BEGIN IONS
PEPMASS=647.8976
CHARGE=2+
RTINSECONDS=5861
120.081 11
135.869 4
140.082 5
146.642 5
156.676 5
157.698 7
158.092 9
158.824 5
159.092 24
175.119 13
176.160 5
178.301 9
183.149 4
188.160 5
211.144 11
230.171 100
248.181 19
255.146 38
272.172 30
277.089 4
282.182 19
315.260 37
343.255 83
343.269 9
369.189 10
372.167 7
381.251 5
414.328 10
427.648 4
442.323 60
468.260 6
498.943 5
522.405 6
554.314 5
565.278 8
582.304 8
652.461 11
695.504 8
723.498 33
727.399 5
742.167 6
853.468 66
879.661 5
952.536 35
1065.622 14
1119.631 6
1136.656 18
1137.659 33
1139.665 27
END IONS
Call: (+229.16)-IVPLAWNPR (99%)
Calculated monoisotopic mass: 1293.7760 Da; Source protein: Contactin-associated protein 1 (Cntnap1, O54991); Organism: Mus musculus; Measured neutral mass: 1293.781 Da; Order taken from the database: P3-L4, W6-N7
Fragment assignments:
- y1-NH3, 158.09
- W immonium, 159.09
- y1, 175.12
- internal PL-CO, 183.15
- internal PL, 211.14
- intact tag, 230.17
- y2-NH3, 255.15
- y2, 272.17
- internal PLA, 282.18
- a1, 315.26
- b1, 343.26
- y3-NH3, 369.19
- internal AWN, 372.17
- internal VPLA, 381.25
- a2, 414.33
- b2, 442.32
- y8-NH3^2, 468.26
- internal PLAWN, 582.30
- b4, 652.46
- a5, 695.50
- b5, 723.50
- y7, 853.47
- y8, 952.54

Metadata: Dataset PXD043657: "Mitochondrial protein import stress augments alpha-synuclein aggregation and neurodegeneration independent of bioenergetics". Sampled organism(s): Mus musculus. The sample: material: spinal cord, Triton X-100 insoluble fraction; extract: 0.5% Triton X-100 insoluble fraction. The proteins underwent trypsin digestion. Acquired on Orbitrap Fusion Lumos.